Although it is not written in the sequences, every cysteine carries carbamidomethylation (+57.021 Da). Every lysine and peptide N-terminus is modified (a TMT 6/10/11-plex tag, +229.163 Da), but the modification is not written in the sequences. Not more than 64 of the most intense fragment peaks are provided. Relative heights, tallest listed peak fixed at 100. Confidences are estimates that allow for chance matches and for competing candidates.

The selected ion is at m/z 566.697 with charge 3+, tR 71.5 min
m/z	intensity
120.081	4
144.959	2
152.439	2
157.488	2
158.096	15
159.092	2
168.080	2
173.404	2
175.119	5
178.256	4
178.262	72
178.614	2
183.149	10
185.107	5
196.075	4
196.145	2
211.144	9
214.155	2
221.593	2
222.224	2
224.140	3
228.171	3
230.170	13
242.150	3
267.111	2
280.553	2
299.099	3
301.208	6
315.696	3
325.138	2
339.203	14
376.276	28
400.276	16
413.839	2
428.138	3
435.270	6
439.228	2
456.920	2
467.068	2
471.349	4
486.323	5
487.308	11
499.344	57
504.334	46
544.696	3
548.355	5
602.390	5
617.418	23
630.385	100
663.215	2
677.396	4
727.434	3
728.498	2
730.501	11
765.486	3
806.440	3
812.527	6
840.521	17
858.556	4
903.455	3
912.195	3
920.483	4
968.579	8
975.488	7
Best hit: AVVMPLQLIQK
Conf.: 0.99
Mods: only the fixed ones; Molecular formula: C73[13C]8H142N16[15N]2O18S; Monoisotopic mass: 1697.0679 Da; Backbone bonds with an ion: 10 of 10; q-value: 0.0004; Observed mass: 1697.069 Da
Matched peaks: int. PL-CO 183.149, int. PL 211.144, int. LQ-CO 214.155, intact tag 230.170, int. LQ 242.150, b1 301.208, int. PLQ 339.203, y1 376.276, b2 400.276, a3 471.349, y6++ 486.323, y2-NH3 487.308, b3 499.344, y2 504.334, a4 602.390, y3 617.418, b4 630.385, b5 727.434, y4 730.501, a6 812.527, b6 840.521, y5 858.556, b7 968.579

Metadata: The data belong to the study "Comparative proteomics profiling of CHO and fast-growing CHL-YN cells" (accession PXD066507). Material from Cricetulus griseus was analysed. Conditions of this sample: tmt channels: CHO-K1-IgG cells, CHL-YN-IgG cells, lung tissue (triplicates); fraction: 23. Digest: trypsin. Precursors were fragmented using HCD; instrument: Orbitrap Fusion Lumos.